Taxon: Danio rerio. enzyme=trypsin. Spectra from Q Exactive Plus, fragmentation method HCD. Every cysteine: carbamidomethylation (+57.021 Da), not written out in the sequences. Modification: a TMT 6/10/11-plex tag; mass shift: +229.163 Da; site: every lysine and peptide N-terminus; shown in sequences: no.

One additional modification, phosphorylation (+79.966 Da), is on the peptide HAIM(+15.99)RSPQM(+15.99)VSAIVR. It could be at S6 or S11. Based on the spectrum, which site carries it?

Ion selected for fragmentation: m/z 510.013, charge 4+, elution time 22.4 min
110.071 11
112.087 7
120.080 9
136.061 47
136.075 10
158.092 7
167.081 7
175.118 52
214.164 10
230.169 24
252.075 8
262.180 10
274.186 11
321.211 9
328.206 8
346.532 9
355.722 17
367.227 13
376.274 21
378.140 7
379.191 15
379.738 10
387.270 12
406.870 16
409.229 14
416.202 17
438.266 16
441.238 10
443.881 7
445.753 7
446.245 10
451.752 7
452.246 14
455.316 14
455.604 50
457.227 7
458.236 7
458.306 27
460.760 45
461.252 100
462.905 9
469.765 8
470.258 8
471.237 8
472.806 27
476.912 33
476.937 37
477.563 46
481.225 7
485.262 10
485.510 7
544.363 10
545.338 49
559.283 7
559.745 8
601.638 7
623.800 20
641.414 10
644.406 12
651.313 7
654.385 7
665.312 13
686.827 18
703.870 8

ion(s): b(8)+++ at 416.202, y(5)+ at 545.338 and b(8)++ at 623.800 | fits: S6 | does not fit: S11. The residue carrying it is S6: HAIM(+15.99)RS(+79.97)PQM(+15.99)VSAIVR.

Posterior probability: 0.99
Labelled peaks: y(1)+ 175.118; y(2)+ 274.186; y(3)+ 387.270; y(4)+ 458.306; y(5)+ 545.338; y(6)+ 644.406; b(1)+ 367.227; b(2)+ 438.266; b(8)++ 623.800; b(8)+++ 416.202; y(1)-NH3+ 158.092; immonium H 110.071; immonium R-NH3 112.087; cleaved tag 230.169